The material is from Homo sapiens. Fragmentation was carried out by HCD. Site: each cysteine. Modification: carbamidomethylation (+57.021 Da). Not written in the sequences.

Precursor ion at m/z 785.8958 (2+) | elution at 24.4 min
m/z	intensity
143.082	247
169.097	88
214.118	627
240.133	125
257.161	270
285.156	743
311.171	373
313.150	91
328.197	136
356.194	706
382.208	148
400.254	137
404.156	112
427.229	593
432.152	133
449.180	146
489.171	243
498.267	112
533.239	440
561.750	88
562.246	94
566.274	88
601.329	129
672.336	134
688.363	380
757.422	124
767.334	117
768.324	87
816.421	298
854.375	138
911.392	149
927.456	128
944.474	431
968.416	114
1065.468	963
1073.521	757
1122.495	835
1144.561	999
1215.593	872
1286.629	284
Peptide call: AAAAAAAEQQSSNGPVK
Assignment confidence: 99%
Modified residues: none; Monoisotopic mass: 1569.7747 Da; Bond coverage: 11 of 16; From protein: Beta-sarcoglycan (SGCB, Q16585); Position in protein: 3-19; Organism: Homo sapiens; Residues whose order the peaks leave open: S12-N13, G14-K17
Fragment assignments: 143.082 [b2], 214.118 [b3], 257.161 [a4], 285.156 [b4], 328.197 [a5], 356.194 [b5], 400.254 [y4], 427.229 [b6], 498.267 [b7], 601.329 [y6], 688.363 [y7], 816.421 [y8], 927.456 [y9-NH3], 944.474 [y9], 1073.521 [y10], 1144.561 [y11], 1215.593 [y12], 1286.629 [y13]